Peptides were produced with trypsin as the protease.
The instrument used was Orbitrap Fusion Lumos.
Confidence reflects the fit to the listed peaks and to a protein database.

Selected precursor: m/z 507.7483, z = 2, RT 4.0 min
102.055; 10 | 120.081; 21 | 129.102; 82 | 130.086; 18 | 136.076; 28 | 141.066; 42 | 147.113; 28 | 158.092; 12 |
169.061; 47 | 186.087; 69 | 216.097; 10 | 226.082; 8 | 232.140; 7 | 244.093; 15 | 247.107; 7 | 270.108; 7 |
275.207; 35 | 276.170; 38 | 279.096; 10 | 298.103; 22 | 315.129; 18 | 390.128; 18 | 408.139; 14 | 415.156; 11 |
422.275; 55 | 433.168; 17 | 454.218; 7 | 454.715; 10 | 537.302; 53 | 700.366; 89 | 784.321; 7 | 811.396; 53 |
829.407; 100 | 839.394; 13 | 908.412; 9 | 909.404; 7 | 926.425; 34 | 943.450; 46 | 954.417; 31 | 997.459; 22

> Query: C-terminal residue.
K (lysine).

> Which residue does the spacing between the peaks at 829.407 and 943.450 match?
Gap: 114.043 | Match: asparagine (N) | Residue mass: 114.043

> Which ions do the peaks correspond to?
102.055: imm. E, 120.081: imm. F, 129.102: y1-H2O, 130.086: y1-NH3, 136.076: imm. Y, 147.113: y1, 158.092: a2, 169.061: b2-NH3, 186.087: b2, 216.097: NE-CO internal, 226.082: NE-H2O internal, 244.093: NE internal, 275.207: y2, 276.170: FK internal, 279.096: YD internal, 298.103: b3-NH3, 315.129: b3, 390.128: EYD-H2O internal, 408.139: EYD internal, 422.275: y3, 537.302: y4, 700.366: y5, 811.396: y6-H2O, 829.407: y6, 926.425: y7-NH3, 943.450: y7

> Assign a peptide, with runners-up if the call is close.
1) ANEYDFKK	99%

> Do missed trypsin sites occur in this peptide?
1, namely after K7.

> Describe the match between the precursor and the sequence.
Calculated m/z 507.7482 implies an error of +0.2 ppm.

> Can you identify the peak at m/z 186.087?
mz=186.087; ion=b2; description=the first 2 residues (AN), charge 1+

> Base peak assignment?
m/z 829.407: y6, the last 6 residues (EYDFKK), charge 1+.